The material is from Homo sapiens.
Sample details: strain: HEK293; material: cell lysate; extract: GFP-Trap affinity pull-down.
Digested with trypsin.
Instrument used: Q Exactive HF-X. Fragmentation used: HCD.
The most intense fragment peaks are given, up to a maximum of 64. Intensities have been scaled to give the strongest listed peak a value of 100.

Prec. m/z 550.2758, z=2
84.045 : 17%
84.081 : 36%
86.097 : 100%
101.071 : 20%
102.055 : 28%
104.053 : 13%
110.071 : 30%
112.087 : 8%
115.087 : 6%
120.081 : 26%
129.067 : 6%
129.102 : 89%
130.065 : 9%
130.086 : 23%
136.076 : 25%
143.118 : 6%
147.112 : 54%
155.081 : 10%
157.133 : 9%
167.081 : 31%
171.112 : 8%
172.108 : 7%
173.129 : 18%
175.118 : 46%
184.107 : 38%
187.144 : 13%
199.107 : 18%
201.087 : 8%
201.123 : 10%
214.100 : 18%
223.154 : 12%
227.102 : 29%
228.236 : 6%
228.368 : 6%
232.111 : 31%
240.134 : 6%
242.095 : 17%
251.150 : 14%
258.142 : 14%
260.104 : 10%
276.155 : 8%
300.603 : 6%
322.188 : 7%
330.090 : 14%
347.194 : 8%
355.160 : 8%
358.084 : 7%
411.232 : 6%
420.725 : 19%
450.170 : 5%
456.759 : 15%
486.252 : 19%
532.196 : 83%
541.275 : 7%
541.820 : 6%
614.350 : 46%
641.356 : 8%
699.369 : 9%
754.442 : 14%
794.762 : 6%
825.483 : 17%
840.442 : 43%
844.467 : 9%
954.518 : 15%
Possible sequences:
1. QMPEPEQLK [very strong]
Mods: none; Chemical formula: C47H78N12O16S; Monoisotopic mass: 1098.5379 Da; Mass error: -0.8 ppm; Bonds covered: 3 of 8; Protein match: Protein diaphanous homolog 1 (DIAPH1, O60610); Order not fixed by the main ion series: Q1-M2, P3-E4, P5-L8
Explained peaks: 147.11 y1, 614.35 y5, 840.44 y7, 420.73 y7 2+, 260.10 b2, 129.10 y1-H2O, 130.09 y1-NH3, 242.10 b2-H2O, 101.07 a1, 232.11 a2, 355.16 internal PEQ, 84.05 immonium E-H2O, 84.08 immonium K-NH3, 86.10 immonium L/I, 102.06 immonium E, 104.05 immonium M